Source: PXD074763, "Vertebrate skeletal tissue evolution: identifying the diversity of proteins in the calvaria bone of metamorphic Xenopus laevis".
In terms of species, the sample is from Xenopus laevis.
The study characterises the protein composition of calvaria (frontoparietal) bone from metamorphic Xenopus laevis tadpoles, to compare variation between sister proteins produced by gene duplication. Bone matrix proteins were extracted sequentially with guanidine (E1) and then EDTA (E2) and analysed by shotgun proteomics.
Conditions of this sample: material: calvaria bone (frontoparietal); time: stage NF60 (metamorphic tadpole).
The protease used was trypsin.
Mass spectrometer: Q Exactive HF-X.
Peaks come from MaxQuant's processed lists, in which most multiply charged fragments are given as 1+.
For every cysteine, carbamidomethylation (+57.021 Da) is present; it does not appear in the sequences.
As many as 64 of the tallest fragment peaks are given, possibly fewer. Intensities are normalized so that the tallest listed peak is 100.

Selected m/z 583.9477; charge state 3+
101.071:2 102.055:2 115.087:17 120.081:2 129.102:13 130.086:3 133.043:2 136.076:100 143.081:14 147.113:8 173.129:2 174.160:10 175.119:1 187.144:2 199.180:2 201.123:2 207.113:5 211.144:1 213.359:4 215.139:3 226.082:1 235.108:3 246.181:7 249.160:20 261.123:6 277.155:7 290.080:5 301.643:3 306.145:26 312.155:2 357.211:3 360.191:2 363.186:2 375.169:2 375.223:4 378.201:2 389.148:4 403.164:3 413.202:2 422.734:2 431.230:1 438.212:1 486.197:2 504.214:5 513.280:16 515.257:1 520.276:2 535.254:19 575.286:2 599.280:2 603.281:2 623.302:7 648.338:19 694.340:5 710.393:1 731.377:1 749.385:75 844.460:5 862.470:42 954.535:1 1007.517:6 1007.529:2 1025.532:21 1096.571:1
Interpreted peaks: 101.07 imm. Q; 102.06 a1; 129.10 y1-H2O; 130.09 y1-NH3; 136.08 imm. Y; 147.11 y1; 226.08 b2-H2O; 312.16 y5^2; 363.19 y3; 486.20 b5; 599.28 b6; 623.30 y5; 694.34 y6
Sequences that fit: {"ENAGNLQESLAPYSEK": 0.90}
Mods: none | Molecular formula: C74H116N20O29 | Calculated monoisotopic mass: 1748.8217 Da | Precursor error: -0.2 ppm | Share of listed intensity explained: 28% | Bonds covered: 6 of 15 | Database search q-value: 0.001 | Observed mass: 1748.821 Da | Order not fixed by the main ion series: E1-N5, Q7-L10, P12-Y13, S14-E15